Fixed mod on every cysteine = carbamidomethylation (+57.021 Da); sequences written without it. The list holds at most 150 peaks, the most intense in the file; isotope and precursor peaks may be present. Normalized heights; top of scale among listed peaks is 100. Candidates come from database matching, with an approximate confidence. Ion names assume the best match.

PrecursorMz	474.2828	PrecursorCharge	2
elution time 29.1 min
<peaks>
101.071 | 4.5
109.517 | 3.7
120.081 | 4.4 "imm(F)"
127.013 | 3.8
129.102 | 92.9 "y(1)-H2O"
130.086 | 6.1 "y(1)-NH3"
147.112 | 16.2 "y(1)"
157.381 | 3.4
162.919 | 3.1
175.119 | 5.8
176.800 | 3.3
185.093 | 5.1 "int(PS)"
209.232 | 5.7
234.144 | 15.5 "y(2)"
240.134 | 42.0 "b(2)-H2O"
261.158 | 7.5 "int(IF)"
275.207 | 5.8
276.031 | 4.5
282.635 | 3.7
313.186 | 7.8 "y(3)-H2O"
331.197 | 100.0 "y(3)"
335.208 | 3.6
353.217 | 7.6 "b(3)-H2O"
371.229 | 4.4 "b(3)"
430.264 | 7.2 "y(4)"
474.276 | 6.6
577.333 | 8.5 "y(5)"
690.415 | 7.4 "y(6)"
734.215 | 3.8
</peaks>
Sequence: EKIFVPSK
Match probability: 99%
Mass error: +2.4 ppm; Share of listed intensity explained: 84%; Bonds covered: 6 of 7; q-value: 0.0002; Protein's organism: Homo sapiens; Measured neutral mass: 946.551 Da; Residues whose order the peaks leave open: E1-K2

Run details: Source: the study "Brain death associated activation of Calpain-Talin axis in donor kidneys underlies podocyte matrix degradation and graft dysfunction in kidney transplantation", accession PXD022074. Organism: Homo sapiens. Sample details: run type: fraction series; material: kidney cortex biopsy, pooled; fraction: gel slice 03. Cleavage enzyme: trypsin. Acquisition was done on Q Exactive HF.